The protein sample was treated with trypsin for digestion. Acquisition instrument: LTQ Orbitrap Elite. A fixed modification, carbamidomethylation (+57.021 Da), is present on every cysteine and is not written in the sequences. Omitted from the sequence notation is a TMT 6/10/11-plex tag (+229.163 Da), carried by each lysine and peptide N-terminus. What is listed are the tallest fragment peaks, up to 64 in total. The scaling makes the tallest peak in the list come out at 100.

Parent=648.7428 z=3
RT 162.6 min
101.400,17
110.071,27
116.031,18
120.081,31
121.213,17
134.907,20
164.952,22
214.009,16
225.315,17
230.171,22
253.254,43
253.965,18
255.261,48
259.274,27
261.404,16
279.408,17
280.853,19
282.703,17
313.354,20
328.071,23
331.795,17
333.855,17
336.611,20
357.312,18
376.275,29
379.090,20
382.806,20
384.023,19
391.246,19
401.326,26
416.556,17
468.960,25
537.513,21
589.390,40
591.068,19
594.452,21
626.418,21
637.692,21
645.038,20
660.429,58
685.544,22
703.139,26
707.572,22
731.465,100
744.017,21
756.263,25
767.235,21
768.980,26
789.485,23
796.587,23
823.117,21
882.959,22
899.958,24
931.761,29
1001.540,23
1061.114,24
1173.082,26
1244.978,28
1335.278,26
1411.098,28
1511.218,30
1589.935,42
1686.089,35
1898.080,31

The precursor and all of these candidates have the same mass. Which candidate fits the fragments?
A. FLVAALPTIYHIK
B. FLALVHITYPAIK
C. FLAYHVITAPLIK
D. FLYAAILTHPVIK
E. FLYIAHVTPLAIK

(A)
The counts of b and y ions that match are 6 for A, 1 for B, 1 for C, 1 for D and 1 for E.

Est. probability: 98%
Ion assignments:
immonium H	110.071
immonium F	120.081
intact tag	230.171
y(1)	376.275
b(3)	589.390
y(3)	626.418
b(4)	660.429
b(5)	731.465
y(4)	789.485